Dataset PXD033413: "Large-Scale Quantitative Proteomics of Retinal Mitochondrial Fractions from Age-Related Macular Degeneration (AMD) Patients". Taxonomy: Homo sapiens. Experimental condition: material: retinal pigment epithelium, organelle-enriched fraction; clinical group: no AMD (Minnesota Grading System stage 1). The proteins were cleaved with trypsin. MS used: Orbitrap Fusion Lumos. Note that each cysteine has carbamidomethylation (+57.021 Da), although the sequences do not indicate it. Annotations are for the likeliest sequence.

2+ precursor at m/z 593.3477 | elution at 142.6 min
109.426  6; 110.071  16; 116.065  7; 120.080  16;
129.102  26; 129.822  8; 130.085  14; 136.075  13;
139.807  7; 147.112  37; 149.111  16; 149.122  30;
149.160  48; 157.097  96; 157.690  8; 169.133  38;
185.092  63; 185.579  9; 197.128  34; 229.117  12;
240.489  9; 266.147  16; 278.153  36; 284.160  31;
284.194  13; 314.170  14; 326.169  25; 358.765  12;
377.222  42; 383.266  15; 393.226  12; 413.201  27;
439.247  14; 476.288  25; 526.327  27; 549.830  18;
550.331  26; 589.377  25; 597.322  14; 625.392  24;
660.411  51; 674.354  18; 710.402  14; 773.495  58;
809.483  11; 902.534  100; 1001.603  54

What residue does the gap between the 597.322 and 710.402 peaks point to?
The match is leucine or isoleucine (L/I): gap 113.080, residue mass 113.084.

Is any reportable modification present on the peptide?
No, there is none to report.

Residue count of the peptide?
It has 11 residues.

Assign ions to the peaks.
y1 +K 147.112
y2 +M 278.153
y3 +V 377.222
y4 +V 476.288
y5 +L 589.377
y6 +A 660.411
y7 +L 773.495
y8 +E 902.534
y9 +V 1001.603
y10(2+) +P 549.830
b2 +SP 185.092
b3 +V 284.160
b4 +E 413.201
b6 +LA 597.322
b7 +L 710.402
b8 +V 809.483
y1-H2O 129.102
y1-NH3 130.085
b3-H2O 266.147
a2 157.097
int(PV-CO) 169.133
int(PV) 197.128
int(VE) 229.117
int(ALV) 284.194
int(ELA) 314.170
int(PVE) 326.169
int(ALVV) 383.266

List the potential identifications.
- SPVELALVVMK [0.99]